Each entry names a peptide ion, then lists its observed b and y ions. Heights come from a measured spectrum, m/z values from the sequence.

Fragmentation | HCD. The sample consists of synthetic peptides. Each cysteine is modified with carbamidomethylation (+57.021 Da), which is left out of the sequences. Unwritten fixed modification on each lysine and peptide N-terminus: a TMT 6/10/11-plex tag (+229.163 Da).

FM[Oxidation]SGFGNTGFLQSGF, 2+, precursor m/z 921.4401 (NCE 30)
166.0863 46 y1
223.1077 34 y2
310.1397 22 y3
377.2386 11 b1
438.1983 34 y4
524.2740 19 b2
551.2824 14 y5
611.3060 12 b3
668.3275 20 b4
815.3959 47 b5
872.4174 28 b6
986.4603 55 b7
1087.5081 30 b8
1144.5294 89 b9
1291.5979 100 b10
1404.6819 53 b11
1532.7405 8 b12

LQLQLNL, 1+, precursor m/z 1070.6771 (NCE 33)
246.1448 2 y2
343.2543 17 b1
359.2289 1 y3
471.3128 70 b2
584.3969 24 b3
600.3715 1 y5
712.4555 100 b4
825.5396 53 b5
939.5825 28 b6

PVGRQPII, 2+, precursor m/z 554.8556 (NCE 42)
132.1019 6 y1
245.1860 11 y2
320.2106 100 b4++
342.2387 17 y3
384.2399 32 b5++
426.2914 44 b2
432.7663 22 b6++
483.3128 24 b3
489.3083 10 b7++
639.4139 32 b4
683.4199 17 y6
782.4883 11 y7

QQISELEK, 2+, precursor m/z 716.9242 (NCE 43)
358.2288 94 b1
376.2757 56 y1
486.2874 100 b2
505.3183 25 y2
599.3714 27 b3
618.4024 23 y3
686.4034 20 b4
747.4450 9 y4
815.4460 25 b5
834.4770 22 y5
928.5301 8 b6
947.5611 7 y6
1057.5728 6 b7
1075.6196 7 y7